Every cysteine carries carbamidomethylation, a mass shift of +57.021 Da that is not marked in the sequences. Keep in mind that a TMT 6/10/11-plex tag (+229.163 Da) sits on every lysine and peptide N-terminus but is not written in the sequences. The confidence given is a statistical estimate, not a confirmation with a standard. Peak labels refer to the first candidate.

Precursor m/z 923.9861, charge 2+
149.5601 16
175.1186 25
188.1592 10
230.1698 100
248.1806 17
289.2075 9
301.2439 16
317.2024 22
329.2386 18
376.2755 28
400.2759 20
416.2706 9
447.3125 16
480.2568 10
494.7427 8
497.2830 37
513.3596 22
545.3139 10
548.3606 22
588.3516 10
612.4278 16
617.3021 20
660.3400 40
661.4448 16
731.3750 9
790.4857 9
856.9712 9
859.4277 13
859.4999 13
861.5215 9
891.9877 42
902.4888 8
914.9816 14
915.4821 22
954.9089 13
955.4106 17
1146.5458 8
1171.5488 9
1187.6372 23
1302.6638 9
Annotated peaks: 175.1186 y1; 588.3516 y5; 859.4999 y8; 1187.6372 y11; 1302.6638 y12; 317.2024 b1; 416.2706 b2; 545.3139 b3; 660.3400 b4; 731.3750 b5; 859.4277 b6; 1146.5458 b9; 289.2075 a1; 914.9816 parent-H2O++; 915.4821 parent-NH3++; 230.1698 tag ion
Ranked matches:
1. SVEDAQEASLALTQR: 0.99
Formula: C74[13C]4H132N21[15N]O29 | Cleavages seen: 10 of 14 | Stretches of unproven order: A8-S9, A11-Q14

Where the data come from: Source organism: Sus scrofa domesticus. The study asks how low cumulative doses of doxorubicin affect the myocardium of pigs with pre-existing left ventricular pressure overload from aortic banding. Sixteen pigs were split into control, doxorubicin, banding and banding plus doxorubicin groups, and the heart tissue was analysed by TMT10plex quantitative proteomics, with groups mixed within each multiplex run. Conditions of this sample: strain: Large White; material: myocardial tissue. Proteins were cut into peptides with trypsin. Mass spectrometer Orbitrap Fusion, fragmentation HCD.